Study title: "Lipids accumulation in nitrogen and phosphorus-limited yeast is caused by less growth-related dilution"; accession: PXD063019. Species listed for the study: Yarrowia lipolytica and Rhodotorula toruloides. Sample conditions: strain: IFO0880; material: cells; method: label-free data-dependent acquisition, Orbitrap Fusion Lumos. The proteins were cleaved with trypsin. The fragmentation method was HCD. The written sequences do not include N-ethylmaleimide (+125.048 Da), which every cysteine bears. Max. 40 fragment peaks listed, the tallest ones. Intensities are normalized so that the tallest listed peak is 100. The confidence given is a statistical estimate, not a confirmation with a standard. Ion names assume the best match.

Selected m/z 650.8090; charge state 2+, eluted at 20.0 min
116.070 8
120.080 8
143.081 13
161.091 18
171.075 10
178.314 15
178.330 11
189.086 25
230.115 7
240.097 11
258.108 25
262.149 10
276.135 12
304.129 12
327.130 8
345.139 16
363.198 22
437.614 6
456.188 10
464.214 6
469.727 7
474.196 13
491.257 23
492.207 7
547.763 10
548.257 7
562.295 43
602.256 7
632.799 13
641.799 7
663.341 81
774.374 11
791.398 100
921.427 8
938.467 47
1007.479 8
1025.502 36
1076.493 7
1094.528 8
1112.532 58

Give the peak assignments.
262.149: y_2
363.198: y_3
491.257: y_4
562.295: y_5
663.341: y_6
791.398: y_7
938.467: y_8
1025.502: y_9
1112.532: y_10
189.086: b_2
774.374: y_7-NH3
1007.479: y_9-H2O
1094.528: y_10-H2O
547.763: y_10-H2O++
548.257: y_10-NH3++
171.075: b_2-H2O
258.108: b_3-H2O
345.139: b_4-H2O
492.207: b_5-H2O
161.091: a_2
641.799: precursor-H2O++
230.115: internal QT
276.135: internal FQ
464.214: internal SFQT
120.080: immonium F

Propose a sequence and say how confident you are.
STSSFQTAQTSR 99%